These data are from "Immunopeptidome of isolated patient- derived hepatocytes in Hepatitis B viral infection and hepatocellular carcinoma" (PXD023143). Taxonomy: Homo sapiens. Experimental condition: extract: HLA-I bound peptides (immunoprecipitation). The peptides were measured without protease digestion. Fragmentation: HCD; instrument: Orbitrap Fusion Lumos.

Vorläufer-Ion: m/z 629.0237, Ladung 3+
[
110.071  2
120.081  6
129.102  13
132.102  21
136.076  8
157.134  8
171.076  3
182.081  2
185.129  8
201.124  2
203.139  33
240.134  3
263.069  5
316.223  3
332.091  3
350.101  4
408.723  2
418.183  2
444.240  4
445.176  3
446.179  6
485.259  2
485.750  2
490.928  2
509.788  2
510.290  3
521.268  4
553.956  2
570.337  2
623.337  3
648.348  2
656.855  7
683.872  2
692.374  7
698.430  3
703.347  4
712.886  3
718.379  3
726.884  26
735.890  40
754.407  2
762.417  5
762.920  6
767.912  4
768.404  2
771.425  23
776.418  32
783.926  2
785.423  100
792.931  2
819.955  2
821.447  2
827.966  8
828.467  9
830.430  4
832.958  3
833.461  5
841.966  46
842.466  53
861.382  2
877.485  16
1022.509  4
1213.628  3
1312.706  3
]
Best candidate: KEVGRKPPTFGDASVIAL (0.90)
Mods: none | Elemental formula: C85H141N23O25 | Cleavages seen: 9 of 17 | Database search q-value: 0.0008 | Protein match: ATP synthase F(1) complex subunit gamma, mitochondrial (ATP5F1C, P36542) | Protein positions: 154-171 | Neutral mass: 1884.049 Da
Peak assignments: 785.42 b15^2, 842.47 b16^2 isotope, 841.97 b16^2, 735.89 b14^2, 203.14 y2, 776.42 b15-H2O^2, 726.88 b14-H2O^2, 132.10 y1, 877.49 b17^2, 185.13 y2-H2O, 692.37 b13^2, 656.86 b12^2, 120.08 imm F, 833.46 b16-H2O^2 isotope, 510.29 y15^3, 240.13 b2-H2O, 1312.71 b12, 832.96 b16-H2O^2, 316.22 y3, 698.43 b6, 570.34 b5, 648.35 b12-NH3^2